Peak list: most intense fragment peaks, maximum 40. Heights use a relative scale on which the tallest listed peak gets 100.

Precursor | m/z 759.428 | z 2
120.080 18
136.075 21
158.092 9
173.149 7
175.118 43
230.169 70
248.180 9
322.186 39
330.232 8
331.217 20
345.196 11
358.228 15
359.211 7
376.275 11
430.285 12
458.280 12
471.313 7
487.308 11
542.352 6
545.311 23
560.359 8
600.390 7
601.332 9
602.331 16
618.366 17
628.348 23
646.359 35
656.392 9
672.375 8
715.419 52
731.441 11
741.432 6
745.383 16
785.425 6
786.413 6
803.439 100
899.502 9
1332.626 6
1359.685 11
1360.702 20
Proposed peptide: (+229.16)-TVGIDPSPFTVR 99%
Chemical formula: C66[13C]4H113N16[15N]O20
Intensity explained: 52%
Bond coverage: 7 of 11
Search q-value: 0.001
Protein match: Polyphosphoinositide phosphatase (FIG4, Q92562)
Protein positions: 705-716
Organism: Homo sapiens
Measured neutral mass: 1516.841 Da
Fragment matches:
120.080 18 imm F
136.075 21 ?
158.092 9 y1-NH3
173.149 7 ?
175.118 43 y1
230.169 70 cleaved tag
248.180 9 ?
322.186 39 ?
330.232 8 ?
331.217 20 b1
345.196 11 ?
358.228 15 ?
359.211 7 ?
376.275 11 ?
430.285 12 b2
458.280 12 ?
471.313 7 ?
487.308 11 b3
542.352 6 ?
545.311 23 ?
560.359 8 ?
600.390 7 b4
601.332 9 ?
602.331 16 y5-NH3
618.366 17 ?
628.348 23 ?
646.359 35 ?
656.392 9 ?
672.375 8 ?
715.419 52 b5
731.441 11 ?
741.432 6 ?
745.383 16 ?
785.425 6 y7-H2O
786.413 6 y7-NH3
803.439 100 y7
899.502 9 b7
1332.626 6 ?
1359.685 11 ?
1360.702 20 ?

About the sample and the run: Sample from Homo sapiens. Conditions of this sample: strain: SaOS-2; material: osteosarcoma cells; tmt mix: MST4 overexpression and empty vector control, three replicates each. The digesting enzyme was trypsin. Which instrument and fragmentation? Orbitrap Fusion and HCD.